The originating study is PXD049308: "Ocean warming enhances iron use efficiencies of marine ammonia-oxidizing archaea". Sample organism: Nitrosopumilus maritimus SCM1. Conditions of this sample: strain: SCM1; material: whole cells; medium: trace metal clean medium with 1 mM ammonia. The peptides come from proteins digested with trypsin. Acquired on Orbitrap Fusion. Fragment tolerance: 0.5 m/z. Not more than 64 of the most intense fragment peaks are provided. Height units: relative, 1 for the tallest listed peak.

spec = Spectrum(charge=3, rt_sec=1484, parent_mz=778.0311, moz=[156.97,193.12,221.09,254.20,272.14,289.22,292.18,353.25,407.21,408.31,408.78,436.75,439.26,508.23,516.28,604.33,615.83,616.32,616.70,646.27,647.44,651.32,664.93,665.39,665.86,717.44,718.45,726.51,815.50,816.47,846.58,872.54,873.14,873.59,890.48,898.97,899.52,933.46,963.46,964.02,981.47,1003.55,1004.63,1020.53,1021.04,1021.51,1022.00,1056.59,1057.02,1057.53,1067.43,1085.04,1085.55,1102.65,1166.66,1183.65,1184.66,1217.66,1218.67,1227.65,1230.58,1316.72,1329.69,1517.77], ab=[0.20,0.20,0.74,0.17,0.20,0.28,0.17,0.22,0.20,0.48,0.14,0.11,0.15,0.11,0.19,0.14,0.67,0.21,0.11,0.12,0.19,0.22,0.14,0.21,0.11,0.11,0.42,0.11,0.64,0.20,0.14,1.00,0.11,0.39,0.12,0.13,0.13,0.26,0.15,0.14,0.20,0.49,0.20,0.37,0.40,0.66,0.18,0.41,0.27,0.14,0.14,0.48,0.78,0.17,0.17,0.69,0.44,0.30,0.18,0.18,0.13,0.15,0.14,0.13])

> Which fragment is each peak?
289.22 y3, 516.28 y5, 647.44 y6, 718.45 y7, 815.50 y8, 408.31 y8++, 872.54 y9, 436.75 y9++, 1003.55 y10, 1102.65 y11, 1217.66 y12, 1316.72 y13, 898.97 y17++, 963.46 y18++, 1021.04 y19++, 1056.59 y20++, 1085.04 y21++, 221.09 b2, 292.18 b3, 407.21 b4, 1230.58 b11, 615.83 b11++, 1329.69 b12, 665.39 b12++, 1517.77 b14, 272.14 y3-NH3, 646.27 b6-H2O, 193.12 a2, 508.23 a5, 816.47 y8 13C, 1004.63 y10 13C, 1218.67 y12 13C

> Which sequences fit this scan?
1. YGADEQQSHVDVMGPAMNIAAK | 0.99

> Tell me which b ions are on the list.
b2, b3, b4, b11, b12 and b14.

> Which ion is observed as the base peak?
The peak at m/z 872.54 belongs to y9, i.e. the last 9 residues (GPAMNIAAK), charge 1+.

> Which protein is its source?
Adenylate/guanylate cyclase (Nmar_0850, A9A1B1), residues 201 to 222.

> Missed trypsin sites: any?
No, none.